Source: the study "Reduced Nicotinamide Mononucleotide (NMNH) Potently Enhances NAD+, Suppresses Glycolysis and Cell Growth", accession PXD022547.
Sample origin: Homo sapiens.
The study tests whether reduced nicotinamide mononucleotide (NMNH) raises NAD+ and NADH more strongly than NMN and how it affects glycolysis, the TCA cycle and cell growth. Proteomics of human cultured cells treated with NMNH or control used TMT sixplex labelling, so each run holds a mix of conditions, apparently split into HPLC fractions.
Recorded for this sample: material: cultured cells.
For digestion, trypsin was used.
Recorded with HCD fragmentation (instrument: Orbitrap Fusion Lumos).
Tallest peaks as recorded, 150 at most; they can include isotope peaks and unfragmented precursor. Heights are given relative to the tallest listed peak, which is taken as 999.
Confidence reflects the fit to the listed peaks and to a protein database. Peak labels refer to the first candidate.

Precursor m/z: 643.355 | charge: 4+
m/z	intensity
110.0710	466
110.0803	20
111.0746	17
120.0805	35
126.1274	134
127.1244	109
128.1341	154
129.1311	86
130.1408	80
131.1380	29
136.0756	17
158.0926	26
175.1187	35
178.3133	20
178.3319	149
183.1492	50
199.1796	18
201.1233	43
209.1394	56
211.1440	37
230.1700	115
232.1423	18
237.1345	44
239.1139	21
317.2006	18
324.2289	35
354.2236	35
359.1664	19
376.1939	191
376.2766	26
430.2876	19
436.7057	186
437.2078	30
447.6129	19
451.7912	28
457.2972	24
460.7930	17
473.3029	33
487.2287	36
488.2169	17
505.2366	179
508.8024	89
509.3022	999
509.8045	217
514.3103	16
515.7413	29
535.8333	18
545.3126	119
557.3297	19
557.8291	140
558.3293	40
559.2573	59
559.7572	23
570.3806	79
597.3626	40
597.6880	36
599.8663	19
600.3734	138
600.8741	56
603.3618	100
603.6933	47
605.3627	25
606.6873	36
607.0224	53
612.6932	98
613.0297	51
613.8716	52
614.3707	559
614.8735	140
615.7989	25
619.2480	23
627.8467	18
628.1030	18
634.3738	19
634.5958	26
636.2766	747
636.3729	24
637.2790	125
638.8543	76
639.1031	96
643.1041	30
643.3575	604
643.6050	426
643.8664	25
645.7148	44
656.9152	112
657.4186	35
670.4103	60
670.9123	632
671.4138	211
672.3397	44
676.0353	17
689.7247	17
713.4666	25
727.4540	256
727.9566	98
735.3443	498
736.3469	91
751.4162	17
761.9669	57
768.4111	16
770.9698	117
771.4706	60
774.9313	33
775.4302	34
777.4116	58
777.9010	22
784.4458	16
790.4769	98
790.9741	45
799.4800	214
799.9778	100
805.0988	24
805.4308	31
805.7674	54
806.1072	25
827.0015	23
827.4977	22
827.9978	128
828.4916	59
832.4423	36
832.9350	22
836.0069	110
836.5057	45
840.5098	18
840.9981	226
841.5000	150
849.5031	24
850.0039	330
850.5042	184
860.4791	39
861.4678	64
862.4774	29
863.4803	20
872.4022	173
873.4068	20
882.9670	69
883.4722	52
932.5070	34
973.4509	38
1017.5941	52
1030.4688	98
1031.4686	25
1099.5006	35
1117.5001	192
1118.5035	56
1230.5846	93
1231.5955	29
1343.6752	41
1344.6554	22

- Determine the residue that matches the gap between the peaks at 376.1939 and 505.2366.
  With a residue mass of 129.0426, glutamate (E) matches the gap of 129.0427.

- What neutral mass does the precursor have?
  From (m/z − 1.00728) × 4 we get 2569.391 Da.

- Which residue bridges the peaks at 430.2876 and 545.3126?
  The residue mass of aspartate (D) is 115.0269, which matches the gap of 115.0250.

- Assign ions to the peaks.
  y_1 +R = 175.1187; y_2 +G = 232.1423; y_4 +GS = 376.1939; y_5 +E = 505.2366; y_6 +M = 636.2766; y_7 +V = 735.3443; y_8 +H = 872.4022; y_8 2+ = 436.7057; y_9 +T = 973.4509; y_9 2+ = 487.2287; y_10 +G = 1030.4688; y_10 2+ = 515.7413; y_11 +S = 1117.5001; y_11 2+ = 559.2573; y_12 +L = 1230.5846; y_12 2+ = 615.7989; y_13 +L = 1343.6752; y_13 2+ = 672.3397; y_15 2+ +PL = 777.4116; y_17 3+ +K(tmt)D = 676.0353; b_1 +(tmt)-S = 317.2006; b_2 +L = 430.2876; b_3 +D = 545.3126; b_4 2+ +K(tmt) = 451.7912; b_5 +D = 1017.5941; b_5 2+ = 509.3022; b_6 2+ +P = 557.8291; b_7 2+ +L = 614.3707; b_8 2+ +L = 670.9123; b_9 2+ +L = 727.4540; b_10 2+ +S = 770.9698; b_11 2+ +G = 799.4800; b_12 2+ +T = 850.0039; b_13 3+ +H = 612.6932; b_14 3+ +V = 645.7148; b_17 3+ +MEG = 751.4162; y_1-NH3 = 158.0926; y_4-NH3 = 359.1664; y_6-NH3 = 619.2480; y_11-H2O = 1099.5006; b_7-H2O 2+ = 605.3627; b_10-H2O 2+ = 761.9669; b_11-H2O 2+ = 790.4769; b_12-H2O 2+ = 840.9981; p-H2O 4+ = 638.8543; p-NH3 4+ = 639.1031; p 4+ = 643.3575; internal PL-CO = 183.1492; internal LS = 201.1233; internal HV-CO = 209.1394; internal PL = 211.1440; internal HV = 237.1345; internal TH = 239.1139; internal PLL = 324.2289; H immonium = 110.0710; intact tag = 230.1700; reporter = 126.1274; reporter = 127.1244; reporter = 128.1341; reporter = 129.1311; reporter = 130.1408; reporter = 131.1380; H immonium M+1 = 111.0746; y_8 2+ M+1 = 437.2078; b_5 2+ M+1 = 509.8045; b_6 2+ M+1 = 558.3293; y_11 2+ M+1 = 559.7572; b_13 3+ M+1 = 613.0297; b_7 2+ M+1 = 614.8735; y_6 M+1 = 637.2790; p 4+ M+1 = 643.6050; b_8 2+ M+1 = 671.4138; b_9 2+ M+1 = 727.9566; y_7 M+1 = 736.3469; b_10 2+ M+1 = 771.4706; b_11-H2O 2+ M+1 = 790.9741; b_11 2+ M+1 = 799.9778; b_12-H2O 2+ M+1 = 841.5000; b_12 2+ M+1 = 850.5042; y_8 M+1 = 873.4068; y_10 M+1 = 1031.4686; y_11 M+1 = 1118.5035; y_12 M+1 = 1231.5955

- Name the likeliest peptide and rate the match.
  * (tmt)-SLDK(tmt)DPLLLSGTHVMEGSGR: 99%

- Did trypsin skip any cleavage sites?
  1; cleavage was missed after K4.